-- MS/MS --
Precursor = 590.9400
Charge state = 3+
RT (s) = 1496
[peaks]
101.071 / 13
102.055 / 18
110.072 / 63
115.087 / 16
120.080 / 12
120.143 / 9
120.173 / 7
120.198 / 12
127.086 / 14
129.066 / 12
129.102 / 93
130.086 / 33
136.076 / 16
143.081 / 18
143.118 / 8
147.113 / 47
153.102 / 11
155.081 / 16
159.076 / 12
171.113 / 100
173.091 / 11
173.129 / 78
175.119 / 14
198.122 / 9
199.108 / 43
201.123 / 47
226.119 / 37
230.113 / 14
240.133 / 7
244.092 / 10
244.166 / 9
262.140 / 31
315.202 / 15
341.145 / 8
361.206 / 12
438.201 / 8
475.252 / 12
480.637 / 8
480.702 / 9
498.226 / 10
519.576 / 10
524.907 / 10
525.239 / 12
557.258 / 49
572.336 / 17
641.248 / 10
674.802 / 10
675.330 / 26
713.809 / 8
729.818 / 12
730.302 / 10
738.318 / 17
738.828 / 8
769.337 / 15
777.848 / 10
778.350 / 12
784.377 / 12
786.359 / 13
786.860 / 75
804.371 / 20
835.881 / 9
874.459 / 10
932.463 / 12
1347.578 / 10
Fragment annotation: 147.113 [y1] | 262.140 [y2] | 361.206 [y3] | 475.252 [y4] | 675.330 [y6] | 804.371 [y7] | 932.463 [y8] | 786.860 [y14++] | 524.907 [y14+++] | 557.258 [y15+++] | 199.108 [b2] | 129.102 [y1-H2O] | 130.086 [y1-NH3] | 786.359 [y7-H2O] | 729.818 [y13-NH3++] | 777.848 [y14-H2O++] | 778.350 [y14-NH3++] | 171.113 [a2] | 341.145 [internal PQD] | 438.201 [internal PPQD] | 641.248 [internal PQDNAD] | 101.071 [imm. Q] | 102.055 [imm. E] | 525.239 [y14+++ iso1]
Best match: TPPQDNADKEAENVDK
Probability: 90%
Precursor mass error: -4.9 ppm | Share of listed intensity explained: 51% | Cleavages seen: 9 of 15 | Protein's organism: Drosophila melanogaster | Stretches of unproven order: P3-D8, A11-E12

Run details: This sample is of Drosophila melanogaster origin. Proteolysis was carried out with trypsin. Tandem mass spectra were obtained on Q Exactive by means of HCD fragmentation.